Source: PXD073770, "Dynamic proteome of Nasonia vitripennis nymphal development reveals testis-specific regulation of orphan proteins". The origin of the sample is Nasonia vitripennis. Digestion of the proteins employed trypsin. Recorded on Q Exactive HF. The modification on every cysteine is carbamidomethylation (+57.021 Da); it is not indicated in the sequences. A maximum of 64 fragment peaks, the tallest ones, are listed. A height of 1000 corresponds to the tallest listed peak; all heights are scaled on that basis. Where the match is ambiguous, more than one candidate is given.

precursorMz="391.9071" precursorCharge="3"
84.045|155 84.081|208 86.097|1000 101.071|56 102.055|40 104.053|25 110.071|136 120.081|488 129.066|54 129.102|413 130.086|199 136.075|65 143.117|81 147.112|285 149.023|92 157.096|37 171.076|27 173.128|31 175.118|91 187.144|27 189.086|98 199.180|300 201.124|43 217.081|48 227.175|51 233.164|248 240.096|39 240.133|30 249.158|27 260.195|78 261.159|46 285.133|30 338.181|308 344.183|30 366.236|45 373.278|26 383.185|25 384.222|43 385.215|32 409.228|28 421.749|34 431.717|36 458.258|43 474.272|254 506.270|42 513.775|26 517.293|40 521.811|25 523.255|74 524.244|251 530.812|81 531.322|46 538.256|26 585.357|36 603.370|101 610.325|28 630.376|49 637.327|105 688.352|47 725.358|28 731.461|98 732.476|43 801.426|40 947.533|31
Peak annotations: 147.112 -> y1, 260.195 -> y2, 373.278 -> y3, 187.144 -> y3++, 603.370 -> y5, 731.461 -> y6, 366.236 -> y6++, 947.533 -> y8, 474.272 -> y8++, 530.812 -> y9++, 227.175 -> b2, 801.426 -> b7, 129.102 -> y1-H2O, 130.086 -> y1-NH3, 585.357 -> y5-H2O, 421.749 -> y7-H2O++, 521.811 -> y9-H2O++, 199.180 -> a2, 173.128 -> int LS-CO, 189.086 -> int SE-CO, 201.124 -> int LS, 217.081 -> int SE, 458.258 -> int LSEK, 84.045 -> imm(E-H2O), 84.081 -> imm(K-NH3), 86.097 -> imm(L/I), 102.055 -> imm(E)
Match: LLSEKTELLK
Match confidence: confident
Chemical formula: C53H96N12O17 | Mass error: -1.8 ppm | Measured neutral mass: 1172.699 Da